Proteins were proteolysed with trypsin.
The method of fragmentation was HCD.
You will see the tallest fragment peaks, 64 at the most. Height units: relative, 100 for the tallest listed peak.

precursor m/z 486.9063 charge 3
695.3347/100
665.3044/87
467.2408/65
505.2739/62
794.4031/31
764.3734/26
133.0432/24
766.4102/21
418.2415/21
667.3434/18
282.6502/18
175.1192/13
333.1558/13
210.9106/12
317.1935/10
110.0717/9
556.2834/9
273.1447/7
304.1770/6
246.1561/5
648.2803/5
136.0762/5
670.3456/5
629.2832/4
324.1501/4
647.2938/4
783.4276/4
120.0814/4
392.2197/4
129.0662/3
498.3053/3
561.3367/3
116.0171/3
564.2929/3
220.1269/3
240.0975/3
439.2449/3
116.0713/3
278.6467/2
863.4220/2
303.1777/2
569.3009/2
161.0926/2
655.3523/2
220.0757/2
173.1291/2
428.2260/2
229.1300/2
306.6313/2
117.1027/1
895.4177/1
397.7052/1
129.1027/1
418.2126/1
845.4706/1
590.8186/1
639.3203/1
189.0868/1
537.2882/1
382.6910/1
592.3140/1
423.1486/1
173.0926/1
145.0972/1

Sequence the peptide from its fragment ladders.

For precursor m/z 486.9063 and charge 3+: neutral mass 1457.697 Da.

y series, read from the C-terminus, starting from water plus a proton (19.018):
y1 175.1192: +156.1014 = R
y2 246.1561: +71.0369 = A
y3 317.1935: +71.0374 = A
y4 418.2415: +101.0480 = T
y5 505.2739: +87.0324 = S
y6 665.3044: +160.0305 = C(+57.02)
y7 764.3734: +99.0690 = V
y8 895.4177: +131.0443 = M
Subtract the last y ion from the whole peptide (MH+): 563.29 = an unassigned stretch

b fragments, read from the N-terminus, starting with one proton (1.007):
b2 304.1770: +303.1697 = a gap, perhaps F + R
b3 467.2408: +163.0638 = Y
b4 564.2929: +97.0521 = P
b5 695.3347: +131.0418 = M
b6 794.4031: +99.0684 = V

Together the steps give <gap 303.1697>YPMVC[Carbamidomethyl]STAAR, with each open stretch written as its mass.

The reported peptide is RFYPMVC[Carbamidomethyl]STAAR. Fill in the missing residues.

RF weighs 303.170, for the gap of 303.1697.
The whole peptide comes to 1457.691 Da, against 1457.697 measured.

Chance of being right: 0.99
Peak assignments: 120.0814: imm F; 133.0432: imm C(cam); 136.0762: imm Y; 145.0972: internal-TA-CO; 161.0926: internal-ST-CO; 173.0926: internal-TA; 175.1192: y1+; 189.0868: internal-ST; 229.1300: y2-NH3+; 246.1561: y2+; 282.6502: b4++; 304.1770: b2+; 317.1935: y3+; 324.1501: y6-H2O++; 333.1558: y6++; 382.6910: y7++; 397.7052: b6++; 418.2415: y4+; 439.2449: a3+; 467.2408: b3+; 505.2739: y5+; 564.2929: b4+; 647.2938: y6-H2O+; 648.2803: y6-NH3+; 665.3044: y6+; 667.3434: a5+; 695.3347: b5+; 764.3734: y7+; 766.4102: a6+; 794.4031: b6+; 895.4177: y8+